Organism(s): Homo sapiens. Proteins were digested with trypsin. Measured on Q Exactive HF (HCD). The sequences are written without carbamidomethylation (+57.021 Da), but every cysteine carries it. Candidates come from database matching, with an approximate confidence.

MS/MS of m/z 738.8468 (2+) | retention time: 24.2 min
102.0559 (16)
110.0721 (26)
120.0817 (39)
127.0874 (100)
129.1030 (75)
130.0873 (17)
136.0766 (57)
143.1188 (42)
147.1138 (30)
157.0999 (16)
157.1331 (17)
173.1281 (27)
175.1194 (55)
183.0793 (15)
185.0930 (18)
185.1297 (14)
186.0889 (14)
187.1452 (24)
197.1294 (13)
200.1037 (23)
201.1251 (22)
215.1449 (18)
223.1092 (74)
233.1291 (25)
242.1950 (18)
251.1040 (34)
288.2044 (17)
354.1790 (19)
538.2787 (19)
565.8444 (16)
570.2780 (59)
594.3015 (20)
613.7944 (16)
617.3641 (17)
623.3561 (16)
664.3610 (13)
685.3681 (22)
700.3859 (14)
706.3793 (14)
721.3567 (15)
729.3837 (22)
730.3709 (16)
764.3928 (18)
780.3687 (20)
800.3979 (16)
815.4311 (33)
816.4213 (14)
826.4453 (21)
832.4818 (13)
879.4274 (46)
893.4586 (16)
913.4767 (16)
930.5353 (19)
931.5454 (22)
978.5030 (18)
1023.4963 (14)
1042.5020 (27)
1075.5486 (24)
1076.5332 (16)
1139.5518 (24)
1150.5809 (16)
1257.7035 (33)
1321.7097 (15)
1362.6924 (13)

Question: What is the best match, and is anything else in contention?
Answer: SYSPYDM(ox)LESIR
Confidence: confident
Next best: none

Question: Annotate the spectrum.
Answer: y1 175.1194, y2 288.2044, y5 617.3641, y6 764.3928, y7 879.4274, y8 1042.5020, y9 1139.5518, y9^2+ 570.2780, y10^2+ 613.7944, b2 251.1040, y7-CH4SO 815.4311, y9-CH4SO 1075.5486, y9-CH4SO^2+ 538.2787, a2 223.1092, immonium E 102.0559, immonium Y 136.0766

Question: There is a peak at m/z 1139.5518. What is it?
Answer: m/z 1139.5518 is identified as y9, representing the last 9 residues (PYDMLESIR), charge 1+.

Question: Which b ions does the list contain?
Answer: b2.

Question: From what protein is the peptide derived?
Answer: Annexin A2 (ANXA2, P07355), residues 234 to 245; it is shared, with other genes numbering 1.

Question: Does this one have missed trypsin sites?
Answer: None.